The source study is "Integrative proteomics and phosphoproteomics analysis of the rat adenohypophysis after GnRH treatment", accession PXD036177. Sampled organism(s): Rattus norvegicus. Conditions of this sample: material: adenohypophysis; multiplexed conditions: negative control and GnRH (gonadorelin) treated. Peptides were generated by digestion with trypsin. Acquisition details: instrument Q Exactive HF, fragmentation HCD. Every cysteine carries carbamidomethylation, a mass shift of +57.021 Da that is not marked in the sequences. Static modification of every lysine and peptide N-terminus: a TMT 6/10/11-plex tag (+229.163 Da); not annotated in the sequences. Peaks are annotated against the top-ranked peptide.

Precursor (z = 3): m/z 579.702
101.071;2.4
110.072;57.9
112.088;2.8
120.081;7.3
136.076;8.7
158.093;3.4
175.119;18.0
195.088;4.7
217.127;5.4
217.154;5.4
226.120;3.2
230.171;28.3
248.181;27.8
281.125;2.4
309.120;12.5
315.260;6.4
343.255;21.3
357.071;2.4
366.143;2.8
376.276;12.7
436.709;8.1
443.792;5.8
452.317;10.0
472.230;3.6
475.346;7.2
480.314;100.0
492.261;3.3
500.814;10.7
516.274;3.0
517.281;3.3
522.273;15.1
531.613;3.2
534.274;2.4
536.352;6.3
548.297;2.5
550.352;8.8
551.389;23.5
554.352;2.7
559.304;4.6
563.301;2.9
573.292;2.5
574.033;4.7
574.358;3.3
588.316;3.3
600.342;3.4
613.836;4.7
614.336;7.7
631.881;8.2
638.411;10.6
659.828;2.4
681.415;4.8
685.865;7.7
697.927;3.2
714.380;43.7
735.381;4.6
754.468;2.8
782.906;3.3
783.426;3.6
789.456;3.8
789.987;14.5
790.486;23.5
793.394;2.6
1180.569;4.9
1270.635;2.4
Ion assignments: 376.276 = y1+ +K, 475.346 = y2+ +V, 638.411 = y3+ +Y, 697.927 = y8++, 343.255 = b1+ +I, 443.792 = b4++ +KGE, 500.814 = b5++ +N, 550.352 = b6++ +V, 631.881 = b7++ +Y, 681.415 = b8++ +V, 315.260 = a1+, 136.076 = Y immonium, 230.171 = whole tag
Top hit: IKGENVYVK (99%)
Calculated mass: 1736.0805 Da; Explained intensity: 21%; Backbone bonds with an ion: 6 of 8; Observed mass: 1736.084 Da; Order not fixed by the main ion series: K2-E4